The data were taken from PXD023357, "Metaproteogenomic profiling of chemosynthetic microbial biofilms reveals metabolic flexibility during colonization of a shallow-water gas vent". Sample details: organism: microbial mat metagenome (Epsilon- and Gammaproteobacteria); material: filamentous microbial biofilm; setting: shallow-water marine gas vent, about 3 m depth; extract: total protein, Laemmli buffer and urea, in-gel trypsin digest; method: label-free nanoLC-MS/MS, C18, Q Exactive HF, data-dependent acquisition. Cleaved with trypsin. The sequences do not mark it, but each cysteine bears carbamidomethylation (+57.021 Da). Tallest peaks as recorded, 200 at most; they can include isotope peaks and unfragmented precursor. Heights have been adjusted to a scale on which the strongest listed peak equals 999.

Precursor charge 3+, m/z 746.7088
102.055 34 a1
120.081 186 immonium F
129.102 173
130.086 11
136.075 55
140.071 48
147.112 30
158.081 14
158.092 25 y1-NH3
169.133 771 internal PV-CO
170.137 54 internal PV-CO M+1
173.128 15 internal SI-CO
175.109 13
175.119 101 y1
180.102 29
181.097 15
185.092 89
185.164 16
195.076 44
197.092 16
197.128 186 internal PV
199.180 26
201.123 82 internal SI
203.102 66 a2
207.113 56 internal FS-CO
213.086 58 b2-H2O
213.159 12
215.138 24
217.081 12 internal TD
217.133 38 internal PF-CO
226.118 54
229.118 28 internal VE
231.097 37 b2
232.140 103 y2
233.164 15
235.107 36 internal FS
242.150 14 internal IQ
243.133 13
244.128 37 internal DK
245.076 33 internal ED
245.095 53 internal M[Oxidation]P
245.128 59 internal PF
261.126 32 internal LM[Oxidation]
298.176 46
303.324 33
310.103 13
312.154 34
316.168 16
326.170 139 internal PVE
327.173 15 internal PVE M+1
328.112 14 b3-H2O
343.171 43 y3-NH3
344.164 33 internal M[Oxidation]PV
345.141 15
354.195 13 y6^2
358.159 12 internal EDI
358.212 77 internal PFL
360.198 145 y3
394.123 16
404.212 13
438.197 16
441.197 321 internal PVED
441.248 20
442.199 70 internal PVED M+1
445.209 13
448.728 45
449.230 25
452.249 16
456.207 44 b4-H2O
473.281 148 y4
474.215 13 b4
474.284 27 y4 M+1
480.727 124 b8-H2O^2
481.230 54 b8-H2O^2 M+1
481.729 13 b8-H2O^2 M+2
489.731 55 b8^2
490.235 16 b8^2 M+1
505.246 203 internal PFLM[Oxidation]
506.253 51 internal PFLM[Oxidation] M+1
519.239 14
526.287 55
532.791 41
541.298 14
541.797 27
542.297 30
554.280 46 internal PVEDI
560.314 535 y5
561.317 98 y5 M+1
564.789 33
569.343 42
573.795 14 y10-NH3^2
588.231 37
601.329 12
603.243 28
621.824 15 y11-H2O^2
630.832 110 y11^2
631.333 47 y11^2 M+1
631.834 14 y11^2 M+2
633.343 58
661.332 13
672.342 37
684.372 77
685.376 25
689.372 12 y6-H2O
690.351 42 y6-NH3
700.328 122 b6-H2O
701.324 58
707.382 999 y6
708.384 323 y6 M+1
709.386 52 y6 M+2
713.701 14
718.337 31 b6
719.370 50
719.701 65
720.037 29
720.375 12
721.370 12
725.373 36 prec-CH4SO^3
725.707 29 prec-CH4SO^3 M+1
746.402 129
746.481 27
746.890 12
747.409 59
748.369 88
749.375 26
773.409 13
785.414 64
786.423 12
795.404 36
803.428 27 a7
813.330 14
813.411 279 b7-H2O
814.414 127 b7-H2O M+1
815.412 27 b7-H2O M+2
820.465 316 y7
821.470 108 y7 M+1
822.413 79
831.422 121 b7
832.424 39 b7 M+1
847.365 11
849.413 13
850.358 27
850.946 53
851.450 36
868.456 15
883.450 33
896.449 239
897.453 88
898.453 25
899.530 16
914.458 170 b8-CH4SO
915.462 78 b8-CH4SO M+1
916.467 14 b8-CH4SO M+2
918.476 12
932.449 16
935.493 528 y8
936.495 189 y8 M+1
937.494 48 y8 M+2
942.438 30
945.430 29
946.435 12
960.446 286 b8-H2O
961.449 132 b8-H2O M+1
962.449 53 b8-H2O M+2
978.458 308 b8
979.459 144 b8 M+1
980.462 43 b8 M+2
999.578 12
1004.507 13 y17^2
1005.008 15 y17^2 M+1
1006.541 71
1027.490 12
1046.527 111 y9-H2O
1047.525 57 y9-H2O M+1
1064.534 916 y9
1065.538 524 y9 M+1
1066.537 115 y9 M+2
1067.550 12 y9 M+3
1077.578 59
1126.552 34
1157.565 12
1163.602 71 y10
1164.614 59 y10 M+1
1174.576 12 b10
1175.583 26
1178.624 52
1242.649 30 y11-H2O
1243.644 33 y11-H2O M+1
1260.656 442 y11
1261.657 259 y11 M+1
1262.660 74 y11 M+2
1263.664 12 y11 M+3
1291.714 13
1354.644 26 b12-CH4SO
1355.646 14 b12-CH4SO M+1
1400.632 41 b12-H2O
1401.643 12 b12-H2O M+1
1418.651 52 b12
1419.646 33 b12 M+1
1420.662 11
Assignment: ETDKPFLM[Oxidation]PVEDIFSIQGR (0.99)
Elemental formula: C100H156N24O32S; Calculated mass: 2237.1038 Da; Matched intensity: 79%; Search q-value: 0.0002